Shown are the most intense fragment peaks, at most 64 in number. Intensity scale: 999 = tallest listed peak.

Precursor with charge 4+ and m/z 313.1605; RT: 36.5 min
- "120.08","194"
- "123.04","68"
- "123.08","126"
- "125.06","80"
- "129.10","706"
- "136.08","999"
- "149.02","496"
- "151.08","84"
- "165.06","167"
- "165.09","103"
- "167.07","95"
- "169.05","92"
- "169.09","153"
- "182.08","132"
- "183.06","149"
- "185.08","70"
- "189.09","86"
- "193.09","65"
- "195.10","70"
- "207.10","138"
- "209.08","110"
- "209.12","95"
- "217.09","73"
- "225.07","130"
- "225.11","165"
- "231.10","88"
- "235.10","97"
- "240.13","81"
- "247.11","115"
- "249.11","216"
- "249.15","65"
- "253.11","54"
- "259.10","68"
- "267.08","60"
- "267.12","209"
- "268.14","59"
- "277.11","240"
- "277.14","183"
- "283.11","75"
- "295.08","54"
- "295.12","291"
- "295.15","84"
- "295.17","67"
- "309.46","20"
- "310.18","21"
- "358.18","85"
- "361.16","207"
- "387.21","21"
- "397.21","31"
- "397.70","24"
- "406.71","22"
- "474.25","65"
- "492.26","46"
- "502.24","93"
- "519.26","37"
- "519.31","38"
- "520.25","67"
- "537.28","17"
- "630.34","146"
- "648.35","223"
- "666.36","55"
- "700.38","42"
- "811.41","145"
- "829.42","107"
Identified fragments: 182.08 (y(1)); 310.18 (y(2)); 397.21 (y(3)); 700.38 (y(5)); 829.42 (y(6)); 277.14 (y(6)+++); 811.41 (y(6)-H2O); 240.13 (b(2)-H2O); 520.25 (internal-ERFS); 120.08 (Imm-F); 136.08 (Imm-Y)
Leading candidate: KEYERFSKY, 0.99
Mods: none
Chemical formula: C58H84N14O17
Precursor mass error: -0.8 ppm
Backbone bonds with an ion: 5 of 8
Measured neutral mass: 1248.613 Da

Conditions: This one is from Homo sapiens. Sample details: material: lung tumor tissue; clinical group: non-small cell lung carcinoma; extract: MHC class I immunoprecipitation (W6/32), eluted peptides. Take into account that no protease digestion was applied to these peptides. Instrument | orbitrap.